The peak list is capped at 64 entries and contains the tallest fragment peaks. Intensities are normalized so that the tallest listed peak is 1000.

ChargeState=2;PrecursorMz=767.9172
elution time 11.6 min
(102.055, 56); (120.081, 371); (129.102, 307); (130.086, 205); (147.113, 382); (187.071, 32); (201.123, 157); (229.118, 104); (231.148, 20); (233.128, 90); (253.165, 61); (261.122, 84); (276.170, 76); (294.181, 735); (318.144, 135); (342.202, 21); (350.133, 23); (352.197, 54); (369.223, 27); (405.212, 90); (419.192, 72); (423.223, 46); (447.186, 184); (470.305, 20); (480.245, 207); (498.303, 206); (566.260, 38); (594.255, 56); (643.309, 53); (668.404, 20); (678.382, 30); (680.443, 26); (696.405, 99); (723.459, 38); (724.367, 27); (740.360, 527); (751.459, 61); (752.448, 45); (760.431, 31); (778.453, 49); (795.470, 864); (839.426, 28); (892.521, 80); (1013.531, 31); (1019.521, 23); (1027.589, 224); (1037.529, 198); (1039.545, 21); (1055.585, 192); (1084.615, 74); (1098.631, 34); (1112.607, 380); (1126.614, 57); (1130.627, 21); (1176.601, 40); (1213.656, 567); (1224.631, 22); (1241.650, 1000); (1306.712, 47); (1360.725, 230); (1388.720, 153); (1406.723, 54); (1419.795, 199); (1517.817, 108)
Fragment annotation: 102.055 = Imm-E; 120.081 = Imm-F; 129.102 = y1-H2O; 130.086 = y1-NH3; 147.113 = y1; 187.071 = int(GE); 201.123 = a2; 229.118 = b2; 233.128 = int(PY-CO); 261.122 = int(PY); 276.170 = y2-H2O; 294.181 = y2; 318.144 = int(PYG); 342.202 = b3; 350.133 = int(YGE); 405.212 = y3-H2O; 423.223 = y3; 447.186 = int(PYGE); 470.305 = a4; 480.245 = y4; 498.303 = b4; 594.255 = int(PYGEF); 643.309 = y5; 668.404 = a6; 696.405 = b6; 740.360 = y6; 795.470 = b7; 839.426 = y7; 892.521 = b8; 1019.521 = y9-H2O; 1027.589 = a9; 1037.529 = y9; 1055.585 = b9; 1084.615 = a10; 1112.607 = b10; 1176.601 = y10-NH3; 1213.656 = a11; 1224.631 = b11-NH3; 1241.650 = b11; 1306.712 = y11; 1360.725 = a12; 1388.720 = b12; 1419.795 = y12
ID: DILRPTVPYGEFK (confidence 0.99)
Formula: C72H111N17O20
Theoretical neutral mass: 1533.8191 Da
Precursor error: +0.5 ppm
Backbone bonds with an ion: 11 of 12

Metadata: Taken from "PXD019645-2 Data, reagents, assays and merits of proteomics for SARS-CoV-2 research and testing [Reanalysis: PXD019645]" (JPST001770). Cleaved with trypsin. Data acquired on Orbitrap Fusion Lumos.